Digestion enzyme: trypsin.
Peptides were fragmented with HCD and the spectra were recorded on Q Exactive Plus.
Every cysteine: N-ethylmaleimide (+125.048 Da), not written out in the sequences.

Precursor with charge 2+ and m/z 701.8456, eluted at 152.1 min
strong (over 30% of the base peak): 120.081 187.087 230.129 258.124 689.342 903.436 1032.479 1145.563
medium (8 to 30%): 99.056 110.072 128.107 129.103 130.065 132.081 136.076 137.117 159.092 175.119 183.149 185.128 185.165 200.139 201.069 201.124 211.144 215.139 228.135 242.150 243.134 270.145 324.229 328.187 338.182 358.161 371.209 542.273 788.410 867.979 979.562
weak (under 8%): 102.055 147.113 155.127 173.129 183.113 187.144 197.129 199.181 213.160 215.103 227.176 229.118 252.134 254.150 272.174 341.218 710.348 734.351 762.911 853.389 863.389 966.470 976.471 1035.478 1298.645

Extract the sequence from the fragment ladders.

Charge 2+ and m/z 701.8456 put the neutral mass of the precursor at 1401.677 Da.

The y series is read from the C-terminus and starts from water plus a proton (19.018):
y1 175.119: +156.101 = R
y2 338.182: +163.063 = Y
y4 542.273: +204.091 = a gap, perhaps F + G
y5 689.342: +147.069 = F
y6 788.410: +99.068 = V
y7 903.436: +115.026 = D
y8 1032.479: +129.043 = E
y9 1145.563: +113.084 = L/I
Gap from the last y ion to MH+: 257.12 = a gap, perhaps A + W, or E + K, or E + Q

b ions read from the N-terminal end; the starting point is a proton (1.007):
b2 258.124: +257.117 = a gap, perhaps A + W, or E + Q
b3 371.209: +113.085 = L/I

Together the steps give (257.117 Da)LEDVF(204.091 Da)YR, with each open stretch written as its mass. L is written for L/I.

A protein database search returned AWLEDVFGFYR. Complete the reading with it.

The gap of 257.117 is AW, calculated 257.116.
The gap of 204.091 is GF, calculated 204.090.
Peptide mass: 1401.672 Da (calculated).

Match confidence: very high
Ions assigned:
- immonium E, 102.055
- immonium F, 120.081
- immonium Y, 136.076
- immonium W, 159.092
- y1, 175.119
- int(DV), 215.103
- int(LE-CO), 215.139
- a2, 230.129
- int(LE), 243.134
- b2, 258.124
- y2, 338.182
- int(LED), 358.161
- b3, 371.209
- y4, 542.273
- y5, 689.342
- y6, 788.410
- y7, 903.436
- y8, 1032.479
- y9, 1145.563